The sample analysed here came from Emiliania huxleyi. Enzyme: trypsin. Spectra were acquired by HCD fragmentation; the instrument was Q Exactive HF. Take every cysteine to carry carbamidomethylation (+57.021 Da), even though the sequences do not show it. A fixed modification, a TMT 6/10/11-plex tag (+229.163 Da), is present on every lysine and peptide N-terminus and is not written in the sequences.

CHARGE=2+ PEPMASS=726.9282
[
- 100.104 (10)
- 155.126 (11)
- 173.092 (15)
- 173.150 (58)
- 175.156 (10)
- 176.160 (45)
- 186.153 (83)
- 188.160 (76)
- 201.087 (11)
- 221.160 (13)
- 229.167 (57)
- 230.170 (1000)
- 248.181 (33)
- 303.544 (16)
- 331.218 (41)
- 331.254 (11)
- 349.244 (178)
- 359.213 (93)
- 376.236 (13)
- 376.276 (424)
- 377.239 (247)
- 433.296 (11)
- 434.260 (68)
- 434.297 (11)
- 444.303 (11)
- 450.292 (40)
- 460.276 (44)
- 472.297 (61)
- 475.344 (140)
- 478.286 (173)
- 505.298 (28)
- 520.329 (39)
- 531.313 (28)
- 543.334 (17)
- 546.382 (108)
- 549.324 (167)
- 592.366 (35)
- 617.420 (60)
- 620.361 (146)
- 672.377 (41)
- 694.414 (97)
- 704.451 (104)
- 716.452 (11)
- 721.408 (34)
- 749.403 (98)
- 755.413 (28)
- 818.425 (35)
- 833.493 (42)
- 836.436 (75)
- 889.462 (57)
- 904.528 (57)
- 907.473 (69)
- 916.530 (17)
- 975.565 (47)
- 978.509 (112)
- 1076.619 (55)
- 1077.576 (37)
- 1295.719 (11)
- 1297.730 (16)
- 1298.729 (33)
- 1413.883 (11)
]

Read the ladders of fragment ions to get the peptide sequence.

The precursor at m/z 726.9282, charge 2+, has a neutral mass of 1451.842 Da.

y ladder, read from the C-terminal end, beginning with water plus a proton (19.018):
y1 376.276: +357.258 = K(+229.16)
y2 475.344: +99.068 = V
y3 546.382: +71.038 = A
y4 617.420: +71.038 = A
y5 704.451: +87.031 = S
y6 833.493: +129.042 = E
y7 904.528: +71.035 = A
y8 975.565: +71.037 = A
y9 1076.619: +101.054 = T
Taking the last y ion from MH+ leaves 376.23 = F with the terminal +229.16

b fragments, read from the N-terminus, starting with one proton (1.007):
b1 377.239: +376.232 = F with the terminal +229.16
b2 478.286: +101.047 = T
b3 549.324: +71.038 = A
b4 620.361: +71.037 = A
b5 749.403: +129.042 = E
b6 836.436: +87.033 = S
b7 907.473: +71.037 = A
b8 978.509: +71.036 = A
b9 1077.576: +99.067 = V
Gap between the last b ion and the whole peptide (MH+, less water): 357.26 = K(+229.16)

The matched peptide is FTAAESAAVK, calculated mass 1451.839 Da.

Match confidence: almost certain, 99%
Peak annotations: tag ion (230.170), y_1 (376.276), b_1 (377.239), a_1 (349.244), b_2 (478.286), b_3 (549.324), b_4 (620.361), y_2 (475.344), b_8 (978.509), y_3 (546.382), y_5 (704.451), b_5 (749.403), b_6 (836.436), b_7 (907.473), y_4 (617.420), y_7 (904.528), b_7-18 (889.462), y_9 (1076.619), y_8 (975.565), b_2-18 (460.276), y_6 (833.493), a_2 (450.292), b_9 (1077.576), b_6-18 (818.425), a_4 (592.366), a_5 (721.408), b_3-18 (531.313), internal TA (173.092), internal AE (201.087)